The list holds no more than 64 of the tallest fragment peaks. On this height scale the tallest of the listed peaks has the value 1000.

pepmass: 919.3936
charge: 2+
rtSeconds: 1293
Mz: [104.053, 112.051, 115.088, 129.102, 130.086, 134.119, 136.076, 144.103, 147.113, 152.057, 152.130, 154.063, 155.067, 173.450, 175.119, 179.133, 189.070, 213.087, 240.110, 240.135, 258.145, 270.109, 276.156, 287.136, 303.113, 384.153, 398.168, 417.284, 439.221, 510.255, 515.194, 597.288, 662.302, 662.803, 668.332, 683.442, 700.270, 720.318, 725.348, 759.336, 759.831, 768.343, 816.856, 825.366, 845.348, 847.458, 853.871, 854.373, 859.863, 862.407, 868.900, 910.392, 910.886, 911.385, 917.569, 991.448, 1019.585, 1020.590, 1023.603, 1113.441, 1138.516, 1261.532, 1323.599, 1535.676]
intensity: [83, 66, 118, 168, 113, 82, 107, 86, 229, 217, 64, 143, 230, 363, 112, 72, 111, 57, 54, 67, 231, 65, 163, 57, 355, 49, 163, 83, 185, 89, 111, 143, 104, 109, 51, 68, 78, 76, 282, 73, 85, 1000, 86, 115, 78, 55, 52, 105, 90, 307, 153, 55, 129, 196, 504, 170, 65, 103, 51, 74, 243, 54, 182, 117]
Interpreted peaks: y1 +K at 147.11 | y2 +E at 276.16 | y3 +Y at 439.22 | y4 +A at 510.26 | y5 +S at 597.29 | y6 +A at 668.33 | y7 +G at 725.35 | y8 +H at 862.41 | y9 +E at 991.45 | y10 +F at 1138.52 | y12 +GQ at 1323.60 | y12++ at 662.30 | y14 +PD at 1535.68 | y14++ at 768.34 | y15++ +N at 825.37 | y16++ +G at 853.87 | b2 +MG at 189.07 | b3 +N at 303.11 | b5 +PD at 515.19 | b7 +GQ at 700.27 | b10 +FEH at 1113.44 | y1-H2O at 129.10 | y1-NH3 at 130.09 | y2-H2O at 258.15 | y14-H2O++ at 759.34 | y14-NH3++ at 759.83 | y15-NH3++ at 816.86 | p-H2O++ at 910.39 | p-NH3++ at 910.89 | int(PD) at 213.09 | int(PDG) at 270.11 | int(GASA) at 287.14 | int(GNPD) at 384.15 | int(PDGQ) at 398.17 | imm. M at 104.05 | imm. Y at 136.08 | y12++ isotope at 662.80 | y16++ isotope at 854.37 | p-NH3++ isotope at 911.39
Likeliest peptide: MGNPDGQFEHGASAYEK
Assignment confidence: very high, 99%
Other possibilities: n/a
PTMs: none
Calculated monoisotopic mass: 1836.7737 Da
Explained intensity: 67%
Backbone bonds with an ion: 14 of 16
Observed mass: 1836.773 Da
Termini: one end was not made by the enzyme

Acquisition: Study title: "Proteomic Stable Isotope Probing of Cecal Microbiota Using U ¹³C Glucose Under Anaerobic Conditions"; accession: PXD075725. Conditions of this sample: organism: mouse cecal microbiota; treatment: 100% U-13C glucose labelling; medium: deoxygenated M9 medium with 0.3 g/L sodium thioglycolate; setting: anaerobic incubation. Peptides were generated by digestion with trypsin. Note that the data were acquired on Orbitrap Fusion Lumos with HCD fragmentation.